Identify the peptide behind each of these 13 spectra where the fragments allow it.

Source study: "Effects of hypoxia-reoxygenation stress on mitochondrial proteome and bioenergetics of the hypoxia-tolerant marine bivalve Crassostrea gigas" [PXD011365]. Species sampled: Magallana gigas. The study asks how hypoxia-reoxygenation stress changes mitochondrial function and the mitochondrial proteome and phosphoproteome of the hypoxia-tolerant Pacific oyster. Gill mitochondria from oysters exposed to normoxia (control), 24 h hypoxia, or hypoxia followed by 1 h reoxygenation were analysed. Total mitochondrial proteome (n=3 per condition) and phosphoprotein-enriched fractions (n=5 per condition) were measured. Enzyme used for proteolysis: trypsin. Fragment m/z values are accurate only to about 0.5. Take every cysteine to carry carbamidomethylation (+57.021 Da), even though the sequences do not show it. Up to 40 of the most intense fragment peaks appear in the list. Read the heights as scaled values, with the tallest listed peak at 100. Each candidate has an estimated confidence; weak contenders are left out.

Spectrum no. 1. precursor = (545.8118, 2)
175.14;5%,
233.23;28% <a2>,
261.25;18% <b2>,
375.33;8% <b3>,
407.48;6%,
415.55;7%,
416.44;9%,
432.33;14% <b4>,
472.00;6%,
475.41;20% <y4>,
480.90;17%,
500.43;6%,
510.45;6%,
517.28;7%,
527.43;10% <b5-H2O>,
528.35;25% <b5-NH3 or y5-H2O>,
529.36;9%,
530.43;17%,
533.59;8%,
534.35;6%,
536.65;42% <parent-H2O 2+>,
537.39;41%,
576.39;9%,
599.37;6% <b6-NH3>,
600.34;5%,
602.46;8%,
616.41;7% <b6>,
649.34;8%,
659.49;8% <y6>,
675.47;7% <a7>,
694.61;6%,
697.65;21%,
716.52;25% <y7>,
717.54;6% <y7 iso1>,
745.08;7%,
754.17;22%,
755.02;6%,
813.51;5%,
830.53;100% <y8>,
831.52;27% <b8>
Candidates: {"FINGLASQLK": "90%"}
Formula: C50H83N13O14 | Backbone bonds with an ion: 5 of 9 | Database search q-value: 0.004 | Protein match: Biotin--protein ligase (CGI_10012824, K1QX57)

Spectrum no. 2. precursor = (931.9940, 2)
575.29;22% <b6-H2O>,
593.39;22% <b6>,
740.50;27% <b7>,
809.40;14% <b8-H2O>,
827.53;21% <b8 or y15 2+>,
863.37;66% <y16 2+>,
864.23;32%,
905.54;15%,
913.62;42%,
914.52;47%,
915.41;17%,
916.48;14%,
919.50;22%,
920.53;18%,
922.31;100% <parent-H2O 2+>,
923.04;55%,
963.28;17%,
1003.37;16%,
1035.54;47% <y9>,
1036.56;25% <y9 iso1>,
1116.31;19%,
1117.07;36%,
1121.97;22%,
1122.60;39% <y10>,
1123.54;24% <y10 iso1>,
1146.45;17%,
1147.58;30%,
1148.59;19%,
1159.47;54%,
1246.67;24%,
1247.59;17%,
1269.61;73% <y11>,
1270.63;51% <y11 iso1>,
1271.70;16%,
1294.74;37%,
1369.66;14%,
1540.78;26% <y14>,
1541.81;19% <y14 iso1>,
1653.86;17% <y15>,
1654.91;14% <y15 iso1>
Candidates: {"HAIATVFSPLTSYEGIR with an M+1 precursor": "90%"}
Formula: C85H132N22O25 | Backbone bonds with an ion: 6 of 16 | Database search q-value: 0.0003

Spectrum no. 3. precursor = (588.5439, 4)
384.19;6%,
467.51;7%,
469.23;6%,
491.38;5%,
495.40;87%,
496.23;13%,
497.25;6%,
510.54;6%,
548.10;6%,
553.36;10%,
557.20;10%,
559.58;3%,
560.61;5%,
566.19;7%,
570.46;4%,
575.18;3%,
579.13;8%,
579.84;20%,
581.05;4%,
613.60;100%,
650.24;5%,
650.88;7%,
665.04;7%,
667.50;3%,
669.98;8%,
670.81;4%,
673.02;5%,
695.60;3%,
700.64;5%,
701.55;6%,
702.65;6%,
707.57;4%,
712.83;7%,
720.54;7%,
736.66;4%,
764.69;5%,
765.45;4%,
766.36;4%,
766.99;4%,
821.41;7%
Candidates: not identified

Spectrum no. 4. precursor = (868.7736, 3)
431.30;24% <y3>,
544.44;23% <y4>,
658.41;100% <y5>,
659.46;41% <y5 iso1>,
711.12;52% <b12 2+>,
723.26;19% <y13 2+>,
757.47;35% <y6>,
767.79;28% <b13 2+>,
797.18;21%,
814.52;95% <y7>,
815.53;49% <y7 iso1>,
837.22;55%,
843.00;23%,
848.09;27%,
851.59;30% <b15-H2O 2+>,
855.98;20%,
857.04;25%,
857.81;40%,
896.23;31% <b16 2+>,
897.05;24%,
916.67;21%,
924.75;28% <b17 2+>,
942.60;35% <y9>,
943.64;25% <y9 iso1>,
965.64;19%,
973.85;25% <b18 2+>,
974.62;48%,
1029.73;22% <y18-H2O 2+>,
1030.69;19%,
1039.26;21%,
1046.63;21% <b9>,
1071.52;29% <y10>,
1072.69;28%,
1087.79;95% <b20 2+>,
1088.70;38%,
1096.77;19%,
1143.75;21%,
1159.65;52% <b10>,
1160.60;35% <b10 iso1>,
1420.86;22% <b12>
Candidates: {"N(deam)GEINFQELINFIEGAGVNLQQR": "45%", "NGEINFQ(deam)ELINFIEGAGVNLQQR": "30%", "NGEIN(deam)FQELINFIEGAGVNLQQR": "15%", "other": "10%"}
These differ only in where the modification sits.
Protein match: EF-hand domain-containing protein (A0A8W8MDN1)

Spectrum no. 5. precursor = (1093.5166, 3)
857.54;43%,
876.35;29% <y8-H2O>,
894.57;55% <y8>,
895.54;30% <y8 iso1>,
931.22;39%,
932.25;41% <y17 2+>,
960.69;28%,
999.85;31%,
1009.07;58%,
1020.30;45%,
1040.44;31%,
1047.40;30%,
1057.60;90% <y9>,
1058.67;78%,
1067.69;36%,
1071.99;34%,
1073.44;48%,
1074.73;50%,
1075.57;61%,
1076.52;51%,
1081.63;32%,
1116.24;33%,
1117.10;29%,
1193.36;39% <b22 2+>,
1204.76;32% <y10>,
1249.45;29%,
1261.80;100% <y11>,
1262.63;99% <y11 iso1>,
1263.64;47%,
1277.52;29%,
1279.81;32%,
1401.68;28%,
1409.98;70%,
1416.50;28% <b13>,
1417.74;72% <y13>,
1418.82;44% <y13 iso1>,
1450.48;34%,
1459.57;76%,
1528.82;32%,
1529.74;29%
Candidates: {"LGEAHSQ(deam)TEM(ox)SDLIGQFGVGFYSSFLVADR": "50%", "LGEAHSQTEM(ox)SDLIGQFGVGFYSSFLVADR with an M+1 precursor": "15%", "LGEAHSQTEM(ox)SDLIGQ(deam)FGVGFYSSFLVADR": "10%", "other": "25%"}

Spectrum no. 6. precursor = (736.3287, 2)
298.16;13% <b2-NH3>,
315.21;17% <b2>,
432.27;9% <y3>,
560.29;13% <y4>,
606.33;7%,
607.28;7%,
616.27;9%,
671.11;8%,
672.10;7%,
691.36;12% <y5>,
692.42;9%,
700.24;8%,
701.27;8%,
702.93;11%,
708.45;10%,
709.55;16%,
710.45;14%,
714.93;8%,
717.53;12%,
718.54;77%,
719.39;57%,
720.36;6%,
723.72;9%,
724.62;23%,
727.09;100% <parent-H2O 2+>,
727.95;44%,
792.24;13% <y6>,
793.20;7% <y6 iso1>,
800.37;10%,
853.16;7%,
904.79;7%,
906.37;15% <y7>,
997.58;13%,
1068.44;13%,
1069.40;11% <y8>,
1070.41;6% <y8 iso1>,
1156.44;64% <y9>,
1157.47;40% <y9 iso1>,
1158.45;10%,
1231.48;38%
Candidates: {"WQSYNTMQEQR with an M+1 precursor": "99%"}
Formula: C62H91N19O21S | Backbone bonds with an ion: 7 of 10 | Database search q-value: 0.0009

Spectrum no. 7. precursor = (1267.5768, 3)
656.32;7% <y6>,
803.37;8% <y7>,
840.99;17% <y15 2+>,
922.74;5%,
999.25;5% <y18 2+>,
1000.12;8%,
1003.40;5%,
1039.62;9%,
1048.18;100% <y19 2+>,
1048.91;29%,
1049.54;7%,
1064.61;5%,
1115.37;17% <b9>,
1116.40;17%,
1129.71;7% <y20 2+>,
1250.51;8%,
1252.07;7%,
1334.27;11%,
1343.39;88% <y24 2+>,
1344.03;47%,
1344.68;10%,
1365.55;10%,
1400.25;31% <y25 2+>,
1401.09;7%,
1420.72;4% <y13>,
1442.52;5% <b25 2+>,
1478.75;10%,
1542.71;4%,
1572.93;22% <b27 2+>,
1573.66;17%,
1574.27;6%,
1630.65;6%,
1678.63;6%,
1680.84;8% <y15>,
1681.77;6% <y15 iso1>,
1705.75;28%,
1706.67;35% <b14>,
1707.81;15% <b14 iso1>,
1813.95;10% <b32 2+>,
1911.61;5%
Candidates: {"VLGFCDYFLPSDQ(deam)YPPGYPYDSDDANFPLTGLR": "30%", "VLGFCDYFLPSDQYPPGYPYDSDDANFPLTGLR with an M+1 precursor": "20%", "VLGFCDYFLPSDQYPPGYPYDSDDAN(deam)FPLTGLR": "15%", "other": "35%"}

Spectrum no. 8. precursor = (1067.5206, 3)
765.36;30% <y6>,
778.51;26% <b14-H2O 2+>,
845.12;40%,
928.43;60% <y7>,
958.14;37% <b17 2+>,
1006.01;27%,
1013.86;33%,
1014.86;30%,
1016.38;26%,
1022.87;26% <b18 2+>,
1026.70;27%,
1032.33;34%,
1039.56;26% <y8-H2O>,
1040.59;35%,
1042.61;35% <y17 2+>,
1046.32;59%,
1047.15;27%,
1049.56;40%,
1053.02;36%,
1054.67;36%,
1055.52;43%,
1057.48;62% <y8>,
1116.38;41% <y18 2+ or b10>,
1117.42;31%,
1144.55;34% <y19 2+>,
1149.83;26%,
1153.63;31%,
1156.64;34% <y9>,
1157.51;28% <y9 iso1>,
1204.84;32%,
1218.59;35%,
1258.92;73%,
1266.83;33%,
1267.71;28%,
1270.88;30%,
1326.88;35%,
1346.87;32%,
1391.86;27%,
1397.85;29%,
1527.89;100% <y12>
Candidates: {"YFVVSNTTGFTEQVVNQEVEYTQEFIK with an M+1 precursor": "50%", "YFVVSN(deam)TTGFTEQVVNQEVEYTQEFIK": "40%"}
Either deamidation, or the instrument picked a heavier isotope.

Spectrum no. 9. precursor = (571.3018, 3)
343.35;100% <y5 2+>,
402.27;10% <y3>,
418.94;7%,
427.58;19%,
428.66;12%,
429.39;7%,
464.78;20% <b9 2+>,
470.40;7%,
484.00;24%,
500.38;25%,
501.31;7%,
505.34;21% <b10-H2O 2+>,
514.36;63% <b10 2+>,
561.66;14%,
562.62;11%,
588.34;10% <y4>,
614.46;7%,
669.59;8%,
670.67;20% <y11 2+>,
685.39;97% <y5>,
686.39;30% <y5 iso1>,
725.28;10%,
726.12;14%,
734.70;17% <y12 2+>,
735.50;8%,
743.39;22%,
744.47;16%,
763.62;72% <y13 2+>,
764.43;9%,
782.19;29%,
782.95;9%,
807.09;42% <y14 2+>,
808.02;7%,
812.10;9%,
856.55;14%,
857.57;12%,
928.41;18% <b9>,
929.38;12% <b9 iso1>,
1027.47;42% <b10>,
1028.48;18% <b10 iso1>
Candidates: {"VSGEGTHFLVPWVQR": "90%"}
Formula: C79H118N22O21 | Backbone bonds with an ion: 8 of 14

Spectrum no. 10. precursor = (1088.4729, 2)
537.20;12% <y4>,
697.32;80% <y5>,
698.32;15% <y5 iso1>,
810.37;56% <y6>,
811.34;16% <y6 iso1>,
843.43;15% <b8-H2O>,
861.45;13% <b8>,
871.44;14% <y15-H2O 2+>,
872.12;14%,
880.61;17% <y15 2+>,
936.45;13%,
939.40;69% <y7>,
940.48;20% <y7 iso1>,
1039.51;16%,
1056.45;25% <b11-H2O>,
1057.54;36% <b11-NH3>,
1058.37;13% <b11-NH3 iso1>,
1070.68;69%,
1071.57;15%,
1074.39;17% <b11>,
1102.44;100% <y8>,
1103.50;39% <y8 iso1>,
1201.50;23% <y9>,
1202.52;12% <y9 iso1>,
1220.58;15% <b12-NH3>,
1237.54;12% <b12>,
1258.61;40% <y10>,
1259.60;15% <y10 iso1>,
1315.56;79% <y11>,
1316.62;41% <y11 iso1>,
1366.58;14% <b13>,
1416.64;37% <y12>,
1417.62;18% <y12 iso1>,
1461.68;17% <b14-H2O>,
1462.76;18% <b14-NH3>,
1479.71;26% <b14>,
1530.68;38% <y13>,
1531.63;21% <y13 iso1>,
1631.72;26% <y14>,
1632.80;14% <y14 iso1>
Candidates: {"SSLEQTNTGGVYEICCTEK": "90%"}
Formula: C88H142N24O36S2 | Backbone bonds with an ion: 12 of 18 | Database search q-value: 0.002

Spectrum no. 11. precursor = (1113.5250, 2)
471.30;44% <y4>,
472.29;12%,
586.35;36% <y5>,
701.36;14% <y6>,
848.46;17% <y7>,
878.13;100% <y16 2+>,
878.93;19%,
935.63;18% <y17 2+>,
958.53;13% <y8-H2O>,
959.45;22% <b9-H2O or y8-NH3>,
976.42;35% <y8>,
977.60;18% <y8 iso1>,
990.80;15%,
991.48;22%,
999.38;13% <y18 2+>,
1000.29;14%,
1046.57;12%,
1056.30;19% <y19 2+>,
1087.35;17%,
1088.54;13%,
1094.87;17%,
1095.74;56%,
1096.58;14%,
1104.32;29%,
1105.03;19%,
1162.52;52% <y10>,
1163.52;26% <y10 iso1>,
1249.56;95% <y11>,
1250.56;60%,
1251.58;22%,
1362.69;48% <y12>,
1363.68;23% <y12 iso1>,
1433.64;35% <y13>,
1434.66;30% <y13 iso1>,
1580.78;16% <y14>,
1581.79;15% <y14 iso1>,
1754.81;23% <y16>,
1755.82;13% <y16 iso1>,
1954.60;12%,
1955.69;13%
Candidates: {"N(deam)LQDSSFALSGEQFDDKAPR": "85%", "other": "15%"}
Formula: C95H144N26O36 | Backbone bonds with an ion: 14 of 19

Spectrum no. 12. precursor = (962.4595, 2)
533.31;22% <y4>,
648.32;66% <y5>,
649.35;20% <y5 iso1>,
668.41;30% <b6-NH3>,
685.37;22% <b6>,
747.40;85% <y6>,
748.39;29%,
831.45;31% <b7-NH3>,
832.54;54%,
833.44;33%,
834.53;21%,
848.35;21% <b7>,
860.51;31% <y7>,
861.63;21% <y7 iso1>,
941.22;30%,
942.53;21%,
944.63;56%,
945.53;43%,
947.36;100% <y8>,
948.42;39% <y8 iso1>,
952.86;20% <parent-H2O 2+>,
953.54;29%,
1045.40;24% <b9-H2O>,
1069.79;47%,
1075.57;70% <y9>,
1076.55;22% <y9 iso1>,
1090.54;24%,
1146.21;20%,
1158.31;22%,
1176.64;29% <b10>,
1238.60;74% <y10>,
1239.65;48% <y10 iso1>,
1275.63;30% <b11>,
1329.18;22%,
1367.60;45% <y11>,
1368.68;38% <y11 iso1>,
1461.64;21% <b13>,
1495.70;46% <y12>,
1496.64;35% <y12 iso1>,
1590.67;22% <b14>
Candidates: {"VDNVQEYQSIVDAEWK with an M+1 precursor": "99%"}
Formula: C85H127N21O30 | Backbone bonds with an ion: 11 of 15 | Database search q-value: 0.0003

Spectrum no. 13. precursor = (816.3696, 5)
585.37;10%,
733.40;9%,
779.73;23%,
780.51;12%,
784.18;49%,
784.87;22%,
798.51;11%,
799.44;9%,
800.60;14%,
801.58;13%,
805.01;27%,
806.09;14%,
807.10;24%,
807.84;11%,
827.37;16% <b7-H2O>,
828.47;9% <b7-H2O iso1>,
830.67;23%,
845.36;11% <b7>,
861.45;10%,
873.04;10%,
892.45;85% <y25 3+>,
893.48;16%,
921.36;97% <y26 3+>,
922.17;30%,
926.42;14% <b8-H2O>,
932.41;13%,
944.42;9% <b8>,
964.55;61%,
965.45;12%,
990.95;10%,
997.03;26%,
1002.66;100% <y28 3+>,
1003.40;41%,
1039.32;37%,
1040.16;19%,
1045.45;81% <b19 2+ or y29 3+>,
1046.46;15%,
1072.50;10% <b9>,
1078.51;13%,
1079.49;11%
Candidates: {"EEKTDEIVQDESGQSGEEVKSESVDIDHSPSTDNQTK with an M+1 precursor": "80%", "EEKTDEIVQDESGQSGEEVKSESVDIDHSPSTDN(deam)QTK": "5%", "other": "15%"}
Either deamidation, or the instrument picked a heavier isotope.
Protein match: Small ribosomal subunit protein bS16m (CGI_10023161, K1R9V2)